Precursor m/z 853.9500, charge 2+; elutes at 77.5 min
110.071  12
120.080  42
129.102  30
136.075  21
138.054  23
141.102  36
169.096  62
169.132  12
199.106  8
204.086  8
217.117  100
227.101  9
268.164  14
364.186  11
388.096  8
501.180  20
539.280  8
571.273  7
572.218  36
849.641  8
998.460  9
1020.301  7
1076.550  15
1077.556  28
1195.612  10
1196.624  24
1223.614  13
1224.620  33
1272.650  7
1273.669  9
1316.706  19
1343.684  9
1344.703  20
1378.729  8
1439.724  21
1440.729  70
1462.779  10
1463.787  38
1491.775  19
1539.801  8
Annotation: Imm-F at 120.080 | a2 at 141.102 | b2 at 169.096 | y2-18 at 199.106 | y2 at 217.117 | b3 at 268.164 | y3 at 364.186 | y13 at 1439.724
Best candidate: APVPAFEGRSFLAFPT, probability 90%
Mods: none
Formula: C82H119N19O21
Share of listed intensity explained: 35%
Cleavages seen: 4 of 15
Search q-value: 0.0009
Precursor neutral mass: 1705.885 Da

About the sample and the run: The biological source of the sample is Homo sapiens. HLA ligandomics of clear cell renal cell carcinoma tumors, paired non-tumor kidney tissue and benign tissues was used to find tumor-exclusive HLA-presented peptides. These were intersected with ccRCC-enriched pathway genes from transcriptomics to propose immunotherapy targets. Conditions of this sample: material: tumor tissue; clinical group: clear cell renal cell carcinoma; extract: HLA class II peptides (Tü39 and L243 immunoprecipitation). Undigested sample; no protease applied. Fragmentation by HCD; spectra measured on LTQ Orbitrap.